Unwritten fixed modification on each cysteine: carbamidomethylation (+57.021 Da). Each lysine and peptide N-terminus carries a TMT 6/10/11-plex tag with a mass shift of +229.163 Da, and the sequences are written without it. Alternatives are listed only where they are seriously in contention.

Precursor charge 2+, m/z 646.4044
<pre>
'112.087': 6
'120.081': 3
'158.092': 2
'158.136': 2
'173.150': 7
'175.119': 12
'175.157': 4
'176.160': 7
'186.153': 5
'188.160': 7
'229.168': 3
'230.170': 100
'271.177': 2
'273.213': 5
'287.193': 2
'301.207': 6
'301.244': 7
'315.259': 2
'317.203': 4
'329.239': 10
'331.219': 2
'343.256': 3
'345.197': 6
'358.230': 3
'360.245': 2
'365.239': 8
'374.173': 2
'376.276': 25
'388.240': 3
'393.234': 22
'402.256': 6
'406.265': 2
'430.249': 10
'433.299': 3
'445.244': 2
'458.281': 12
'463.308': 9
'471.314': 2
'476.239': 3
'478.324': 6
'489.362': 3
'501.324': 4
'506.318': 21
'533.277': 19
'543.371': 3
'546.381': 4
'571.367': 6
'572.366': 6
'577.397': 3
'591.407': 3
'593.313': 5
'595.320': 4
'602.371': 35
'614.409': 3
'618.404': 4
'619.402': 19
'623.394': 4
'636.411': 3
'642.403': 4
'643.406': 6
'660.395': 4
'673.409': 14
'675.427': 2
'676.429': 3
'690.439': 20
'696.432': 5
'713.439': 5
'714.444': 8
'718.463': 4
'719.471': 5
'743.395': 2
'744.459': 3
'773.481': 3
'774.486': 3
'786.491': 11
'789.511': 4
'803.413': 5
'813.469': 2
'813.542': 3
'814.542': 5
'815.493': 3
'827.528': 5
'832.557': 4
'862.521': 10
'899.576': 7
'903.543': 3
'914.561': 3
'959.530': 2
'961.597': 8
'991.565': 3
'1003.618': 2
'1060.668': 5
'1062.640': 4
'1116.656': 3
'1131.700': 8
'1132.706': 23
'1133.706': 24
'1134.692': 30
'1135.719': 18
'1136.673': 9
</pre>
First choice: YILAPEK
Reliability: 99%
Next best: none
PTMs: only the fixed ones
Chemical formula: C56[13C]8H104N10[15N]2O15
Monoisotopic mass: 1290.7953 Da
Precursor error: -0.8 ppm
Intensity explained: 38%
Bonds covered: 5 of 6
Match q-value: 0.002
From protein: Signal recognition particle receptor FtsY (ftsY, Q31KB7)
Measured neutral mass: 1290.794 Da
Stretches of unproven order: P5-E6
Ions assigned:
230.170  cleaved tag
365.239  a(1)
376.276  y(1)
393.234  b(1)
478.324  a(2)
506.318  b(2)
591.407  a(3)
602.371  y(3)
619.402  b(3)
673.409  y(4)
690.439  b(4)
786.491  y(5)
899.576  y(6)

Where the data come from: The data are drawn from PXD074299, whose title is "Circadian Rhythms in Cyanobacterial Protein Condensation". Sample source (organism): Synechococcus elongatus PCC 7942 = FACHB-805. Sample details: strain: PCC 7942; time: dusk; extract: insoluble pellet fraction. Proteins were cut into peptides with trypsin. Precursors were fragmented using HCD; instrument: Orbitrap Fusion Lumos.